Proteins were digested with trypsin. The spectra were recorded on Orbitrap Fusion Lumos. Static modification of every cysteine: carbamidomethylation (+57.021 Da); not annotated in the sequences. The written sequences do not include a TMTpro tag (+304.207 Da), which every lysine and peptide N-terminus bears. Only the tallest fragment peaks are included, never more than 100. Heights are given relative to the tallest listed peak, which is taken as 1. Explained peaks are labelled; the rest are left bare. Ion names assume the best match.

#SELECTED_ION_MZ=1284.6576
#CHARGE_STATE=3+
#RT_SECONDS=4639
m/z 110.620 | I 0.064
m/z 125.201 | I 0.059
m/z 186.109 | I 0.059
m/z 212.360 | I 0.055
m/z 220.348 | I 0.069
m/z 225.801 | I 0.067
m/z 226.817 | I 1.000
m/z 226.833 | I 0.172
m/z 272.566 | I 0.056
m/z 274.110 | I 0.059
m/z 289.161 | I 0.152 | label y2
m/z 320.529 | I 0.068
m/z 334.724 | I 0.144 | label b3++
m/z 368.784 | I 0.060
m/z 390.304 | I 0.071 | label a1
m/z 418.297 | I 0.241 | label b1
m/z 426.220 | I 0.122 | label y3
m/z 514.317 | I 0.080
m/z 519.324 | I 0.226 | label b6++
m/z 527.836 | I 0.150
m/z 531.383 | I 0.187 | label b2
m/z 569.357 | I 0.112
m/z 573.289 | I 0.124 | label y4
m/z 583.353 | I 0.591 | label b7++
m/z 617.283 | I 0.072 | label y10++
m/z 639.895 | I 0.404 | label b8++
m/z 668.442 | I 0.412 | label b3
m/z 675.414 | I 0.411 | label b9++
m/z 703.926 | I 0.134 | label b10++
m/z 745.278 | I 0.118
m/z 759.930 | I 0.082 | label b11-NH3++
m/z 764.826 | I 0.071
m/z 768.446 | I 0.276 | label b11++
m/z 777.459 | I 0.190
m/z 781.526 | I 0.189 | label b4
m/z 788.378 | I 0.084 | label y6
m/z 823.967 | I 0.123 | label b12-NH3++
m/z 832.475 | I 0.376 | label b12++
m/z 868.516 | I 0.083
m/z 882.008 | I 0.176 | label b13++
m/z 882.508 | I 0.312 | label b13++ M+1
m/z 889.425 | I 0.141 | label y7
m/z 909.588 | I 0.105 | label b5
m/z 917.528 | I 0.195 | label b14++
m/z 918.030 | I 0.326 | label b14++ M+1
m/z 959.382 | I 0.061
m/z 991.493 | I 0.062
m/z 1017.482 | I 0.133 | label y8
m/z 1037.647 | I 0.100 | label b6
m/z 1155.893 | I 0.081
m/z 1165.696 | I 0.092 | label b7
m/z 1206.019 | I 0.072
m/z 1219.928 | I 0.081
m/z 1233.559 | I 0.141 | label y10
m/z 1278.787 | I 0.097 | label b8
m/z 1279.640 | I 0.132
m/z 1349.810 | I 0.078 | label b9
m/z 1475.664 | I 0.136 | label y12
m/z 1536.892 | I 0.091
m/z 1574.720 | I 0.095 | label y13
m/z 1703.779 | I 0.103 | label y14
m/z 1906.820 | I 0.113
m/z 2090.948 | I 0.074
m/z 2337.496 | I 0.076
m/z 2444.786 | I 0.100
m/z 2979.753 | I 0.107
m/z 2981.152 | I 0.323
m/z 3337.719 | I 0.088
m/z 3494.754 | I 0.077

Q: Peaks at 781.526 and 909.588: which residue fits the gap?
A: The match is glutamine (Q): gap 128.062, residue mass 128.059.

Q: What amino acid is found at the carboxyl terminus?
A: Residue: arginine (R).

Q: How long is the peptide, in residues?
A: 31 residues in total.

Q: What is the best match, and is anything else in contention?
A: ILHIQQQLAGEQVALSDEVNQSEQTTNFHNR (prob. 99%)

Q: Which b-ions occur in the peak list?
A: b1, b2, b3, b4, b5, b6, b7, b8, b9, b10, b11, b12, b13 and b14.